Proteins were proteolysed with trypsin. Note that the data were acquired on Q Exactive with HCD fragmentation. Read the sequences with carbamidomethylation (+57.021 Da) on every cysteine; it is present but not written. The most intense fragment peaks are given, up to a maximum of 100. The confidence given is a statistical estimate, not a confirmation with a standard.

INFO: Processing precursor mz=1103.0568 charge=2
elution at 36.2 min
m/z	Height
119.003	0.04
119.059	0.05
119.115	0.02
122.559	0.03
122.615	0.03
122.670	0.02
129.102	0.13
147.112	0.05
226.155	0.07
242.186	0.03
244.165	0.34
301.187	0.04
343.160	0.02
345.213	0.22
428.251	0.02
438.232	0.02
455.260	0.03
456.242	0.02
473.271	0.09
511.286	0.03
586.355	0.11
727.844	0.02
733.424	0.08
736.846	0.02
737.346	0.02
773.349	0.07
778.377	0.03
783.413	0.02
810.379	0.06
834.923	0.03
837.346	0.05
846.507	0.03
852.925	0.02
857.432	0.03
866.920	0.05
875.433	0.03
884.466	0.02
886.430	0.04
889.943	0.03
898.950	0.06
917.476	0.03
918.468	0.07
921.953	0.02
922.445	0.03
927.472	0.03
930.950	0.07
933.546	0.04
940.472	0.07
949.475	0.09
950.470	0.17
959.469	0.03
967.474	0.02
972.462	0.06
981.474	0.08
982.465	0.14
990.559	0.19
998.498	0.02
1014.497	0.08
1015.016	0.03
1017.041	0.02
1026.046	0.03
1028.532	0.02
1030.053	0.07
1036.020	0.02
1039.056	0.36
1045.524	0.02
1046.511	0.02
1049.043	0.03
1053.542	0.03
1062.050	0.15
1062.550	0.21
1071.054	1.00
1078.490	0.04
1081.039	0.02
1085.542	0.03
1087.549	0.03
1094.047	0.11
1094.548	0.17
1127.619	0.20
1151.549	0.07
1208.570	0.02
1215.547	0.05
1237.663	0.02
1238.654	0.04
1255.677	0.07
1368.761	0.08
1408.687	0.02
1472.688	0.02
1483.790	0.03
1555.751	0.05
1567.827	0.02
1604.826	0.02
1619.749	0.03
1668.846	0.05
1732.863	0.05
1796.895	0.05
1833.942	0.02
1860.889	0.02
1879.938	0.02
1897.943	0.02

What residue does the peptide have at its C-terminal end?
K, that is, lysine.

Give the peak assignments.
ion	m/z
precursor-CH4SO++	1071.054
y2+	244.165
y3+	345.213
y10+	1127.619
y9+	990.559
precursor-NH3++	1094.548
y17-CH4SO++	950.470
y17++	982.465
y1-H2O+	129.102
y5+	586.355
precursor-H2O++	1094.047
y4+	473.271
b17++	981.474
y12+	1368.761
b9-CH4SO+	1014.497
y6+	733.424
b10-CH4SO+	1151.549
y2-H2O+	226.155
y11+	1255.677
b7-CH4SO+	773.349
b16++	930.950
b14++	810.379
b17-H2O++	972.462
y1+	147.112
b16-CH4SO+	1796.895
b14-CH4SO+	1555.751
b7+	837.346
b15++	866.920
b10+	1215.547
b15-CH4SO+	1668.846
b8-CH4SO+	886.430
y11-NH3+	1238.654
b9+	1078.490
y8+	933.546
b16-NH3++	922.445
y7+	846.507
b14+	1619.749
y13+	1483.790
b2+	242.186
y4-H2O+	455.260
b5-CH4SO+	511.286
b4+	428.251
y11-H2O+	1237.663
b13-CH4SO+	1408.687
b16-H2O++	921.953
b17-CH4SO+	1897.943
y4-NH3+	456.242
y18++	1046.511
b13+	1472.688
b13++ iso1	737.346
b13++	736.846
b16+	1860.889
b13-H2O++	727.844
b11-CH4SO+	1208.570

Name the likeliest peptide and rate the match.
1. LKGEM[+15.9949]M[+15.9949]DLQHGSLFLQTPK (99%)

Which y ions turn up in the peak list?
y1, y2, y3, y4, y5, y6, y7, y8, y9, y10, y11, y12, y13, y17 and y18.

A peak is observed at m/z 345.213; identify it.
mz=345.213; ion=y3+; description=the last 3 residues (TPK), charge 1+

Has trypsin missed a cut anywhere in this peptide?
1 skipped, after K2.

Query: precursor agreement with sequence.
Theoretical m/z = 1103.0558, thus error = +0.9 ppm.